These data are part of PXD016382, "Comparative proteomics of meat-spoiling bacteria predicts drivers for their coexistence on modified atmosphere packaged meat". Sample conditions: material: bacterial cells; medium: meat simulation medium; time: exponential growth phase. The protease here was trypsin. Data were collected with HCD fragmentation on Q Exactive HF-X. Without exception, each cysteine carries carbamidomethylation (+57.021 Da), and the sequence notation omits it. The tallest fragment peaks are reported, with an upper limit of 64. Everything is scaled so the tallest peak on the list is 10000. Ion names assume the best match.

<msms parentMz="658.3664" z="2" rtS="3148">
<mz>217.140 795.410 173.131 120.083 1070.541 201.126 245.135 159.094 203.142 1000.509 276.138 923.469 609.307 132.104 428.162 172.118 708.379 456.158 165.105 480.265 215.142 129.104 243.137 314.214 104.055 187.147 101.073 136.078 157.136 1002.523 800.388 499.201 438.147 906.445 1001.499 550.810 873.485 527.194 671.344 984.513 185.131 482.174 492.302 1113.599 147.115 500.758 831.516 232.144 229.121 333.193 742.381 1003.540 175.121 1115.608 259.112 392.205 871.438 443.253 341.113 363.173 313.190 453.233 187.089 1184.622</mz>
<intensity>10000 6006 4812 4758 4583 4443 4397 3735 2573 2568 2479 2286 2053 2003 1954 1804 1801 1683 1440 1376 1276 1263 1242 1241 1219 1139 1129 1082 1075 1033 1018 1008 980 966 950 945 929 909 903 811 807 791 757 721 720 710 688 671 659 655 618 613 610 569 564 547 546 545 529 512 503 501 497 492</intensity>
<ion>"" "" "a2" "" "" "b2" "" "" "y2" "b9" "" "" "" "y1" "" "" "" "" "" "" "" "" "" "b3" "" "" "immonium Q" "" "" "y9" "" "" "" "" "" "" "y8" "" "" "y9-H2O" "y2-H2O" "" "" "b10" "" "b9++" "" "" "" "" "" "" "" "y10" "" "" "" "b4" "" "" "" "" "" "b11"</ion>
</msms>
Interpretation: SLLEADKQDLAL, probability 99%
Mods: none
Formula: C57H98N14O21
Precursor mass error: +11.5 ppm
Bonds covered: 6 of 11
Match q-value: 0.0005
Source protein: Phosphoglycerate kinase (pgk, A0A1D2KJJ8)
Residues: 236-247
Observed mass: 1314.718 Da
Cleavage: one end was not made by the enzyme
Stretches of unproven order: S1-L2, A5-D9